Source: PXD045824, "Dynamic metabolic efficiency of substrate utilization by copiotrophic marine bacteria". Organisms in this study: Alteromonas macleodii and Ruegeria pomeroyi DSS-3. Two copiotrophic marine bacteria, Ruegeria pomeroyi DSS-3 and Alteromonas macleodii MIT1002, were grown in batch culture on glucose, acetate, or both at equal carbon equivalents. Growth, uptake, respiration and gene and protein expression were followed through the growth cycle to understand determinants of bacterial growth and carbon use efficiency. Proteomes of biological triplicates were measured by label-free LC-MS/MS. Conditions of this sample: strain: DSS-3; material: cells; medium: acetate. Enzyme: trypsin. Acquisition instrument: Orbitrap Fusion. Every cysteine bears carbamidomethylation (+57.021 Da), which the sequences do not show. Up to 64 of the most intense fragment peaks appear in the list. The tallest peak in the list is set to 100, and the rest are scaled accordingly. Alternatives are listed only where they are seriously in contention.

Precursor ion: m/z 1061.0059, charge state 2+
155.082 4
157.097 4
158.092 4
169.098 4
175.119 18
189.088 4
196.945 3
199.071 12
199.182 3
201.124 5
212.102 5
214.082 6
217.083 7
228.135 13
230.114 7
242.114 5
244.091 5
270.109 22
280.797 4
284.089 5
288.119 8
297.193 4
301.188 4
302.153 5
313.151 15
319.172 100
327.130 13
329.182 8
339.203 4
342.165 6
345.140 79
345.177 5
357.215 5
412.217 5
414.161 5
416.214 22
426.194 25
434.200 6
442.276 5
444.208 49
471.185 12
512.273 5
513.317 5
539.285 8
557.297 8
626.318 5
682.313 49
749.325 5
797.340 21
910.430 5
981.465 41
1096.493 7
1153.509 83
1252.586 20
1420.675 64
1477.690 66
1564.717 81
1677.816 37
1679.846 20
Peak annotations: 175.119 y_1 +R, 319.172 y_3 +GS, 434.200 y_4 +D, 682.313 y_6 +TF, 797.340 y_7 +D, 910.430 y_8 +L, 981.465 y_9 +A, 1096.493 y_10 +D, 1153.509 y_11 +G, 1252.586 y_12 +V, 1420.675 y_14 +PA, 1477.690 y_15 +G, 1564.717 y_16 +S, 1677.816 y_17 +L, 217.083 b_2 +DT, 288.119 b_3 +A, 345.140 b_4 +G, 444.208 b_5 +V, 557.297 b_6 +L, 158.092 y_1-NH3, 199.071 b_2-H2O, 270.109 b_3-H2O, 327.130 b_4-H2O, 426.194 b_5-H2O, 539.285 b_6-H2O, 626.318 b_7-H2O, 189.088 a_2, 416.214 a_5, 155.082 int(GP), 157.097 int(GV), 169.098 int(PA), 201.124 int(LS), 212.102 int(TAG-H2O), 228.135 int(AGV), 230.114 int(TAG), 242.114 int(SGP), 244.091 int(GDA), 313.151 int(SGPA), 329.182 int(TAGV), 357.215 int(GVLS)
Sequence: DTAGVLSGPAVGDALDTFDGSR [99%]
PTMs: none
Molecular formula: C89H141N25O35
Monoisotopic mass: 2120.0022 Da
Error: -2.3 ppm
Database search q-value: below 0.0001
Protein match: Porin domain-containing protein (SPO2289, Q5LR42)
Taxon: Ruegeria pomeroyi